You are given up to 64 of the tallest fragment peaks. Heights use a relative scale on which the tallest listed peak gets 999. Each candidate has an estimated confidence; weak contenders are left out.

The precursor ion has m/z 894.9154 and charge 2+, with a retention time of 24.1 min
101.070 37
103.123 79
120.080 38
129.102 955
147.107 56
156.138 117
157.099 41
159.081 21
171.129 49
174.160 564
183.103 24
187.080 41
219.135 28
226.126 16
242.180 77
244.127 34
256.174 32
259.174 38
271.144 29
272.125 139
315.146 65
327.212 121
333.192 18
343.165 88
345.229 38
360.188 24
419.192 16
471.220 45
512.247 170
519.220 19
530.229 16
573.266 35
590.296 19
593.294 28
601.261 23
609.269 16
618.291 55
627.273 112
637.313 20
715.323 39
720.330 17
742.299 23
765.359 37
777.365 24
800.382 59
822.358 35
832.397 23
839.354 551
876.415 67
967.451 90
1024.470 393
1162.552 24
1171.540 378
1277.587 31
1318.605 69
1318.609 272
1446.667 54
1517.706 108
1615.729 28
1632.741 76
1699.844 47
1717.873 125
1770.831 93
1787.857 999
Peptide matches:
- GVDAQFFGKPDDYSSR (0.99)
Modified residues: none
Theoretical neutral mass: 1787.8115 Da
Intensity explained: 53%
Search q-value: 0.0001
Stretches of unproven order: G1-V2, Y13-R16
Ion assignments:
mz,ion
101.070,imm Q
120.080,imm F
129.102,a2
157.099,b2
244.127,a3
272.125,b3
333.192,int FGK
343.165,b4
471.220,b5
512.247,y4
573.266,b11-NH3++
590.296,a6
601.261,b6-NH3
609.269,y5-H2O
618.291,b6
627.273,y5
715.323,y12-NH3++
742.299,y6
765.359,b7
839.354,y7
967.451,y8
1024.470,y9
1162.552,b11
1171.540,y10
1277.587,b12
1318.605,y11
1446.667,y12
1517.706,y13
1632.741,y14

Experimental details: Proteins were subjected to digestion with trypsin.